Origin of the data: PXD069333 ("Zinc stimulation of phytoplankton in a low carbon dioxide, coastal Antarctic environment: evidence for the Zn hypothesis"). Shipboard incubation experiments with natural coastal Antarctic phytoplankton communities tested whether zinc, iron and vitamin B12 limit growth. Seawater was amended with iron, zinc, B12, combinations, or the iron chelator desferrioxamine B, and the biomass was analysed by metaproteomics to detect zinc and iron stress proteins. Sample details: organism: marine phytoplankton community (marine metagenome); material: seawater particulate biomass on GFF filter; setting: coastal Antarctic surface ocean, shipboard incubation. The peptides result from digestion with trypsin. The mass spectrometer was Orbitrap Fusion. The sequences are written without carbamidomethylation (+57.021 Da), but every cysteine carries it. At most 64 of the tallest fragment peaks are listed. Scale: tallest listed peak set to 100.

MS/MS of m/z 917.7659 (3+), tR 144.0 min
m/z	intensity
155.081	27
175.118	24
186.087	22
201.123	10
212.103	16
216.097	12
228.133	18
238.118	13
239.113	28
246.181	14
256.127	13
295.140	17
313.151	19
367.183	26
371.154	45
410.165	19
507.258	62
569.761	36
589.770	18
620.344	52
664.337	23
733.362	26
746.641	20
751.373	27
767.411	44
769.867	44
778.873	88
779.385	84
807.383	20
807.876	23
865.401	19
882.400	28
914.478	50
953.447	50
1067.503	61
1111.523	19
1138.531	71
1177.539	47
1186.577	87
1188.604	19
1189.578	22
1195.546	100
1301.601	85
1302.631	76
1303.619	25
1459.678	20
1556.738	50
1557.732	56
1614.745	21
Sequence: HTGPGTLSMANAGPGTN[+0.9840]GSQFFLCTVK
ID confidence: near certain, 98%
PTMs: deamidation on N17 | Bond coverage: 16 of 26 | Neutral mass: 2750.276 Da | Residues whose order the peaks leave open: H1-T2, G3-L7, G15-T16, G18-Q20, C24-T25, V26-K27
Labelled peaks: 246.181: y2 | 507.258: y4 | 620.344: y5 | 767.411: y6 | 914.478: y7 | 1186.577: y10 | 1301.601: y11 | 1459.678: y13 | 1556.738: y14 | 778.873: y14²⁺ | 807.383: y15²⁺ | 239.113: b2 | 664.337: b7 | 751.373: b8 | 882.400: b9 | 953.447: b10 | 1067.503: b11 | 1138.531: b12 | 569.761: b12²⁺ | 1195.546: b13 | 769.867: y14-H2O²⁺ | 733.362: b8-H2O | 367.183: b8-H2O²⁺ | 1177.539: b13-H2O | 589.770: b13-NH3²⁺ | 155.081: internal GP | 186.087: internal AN | 201.123: internal LS | 212.103: internal GPG | 216.097: internal SQ | 238.118: internal TGP-H2O | 256.127: internal TGP | 313.151: internal TGPG | 371.154: internal PGTN[+0.9840] | 1557.732: y14 M+1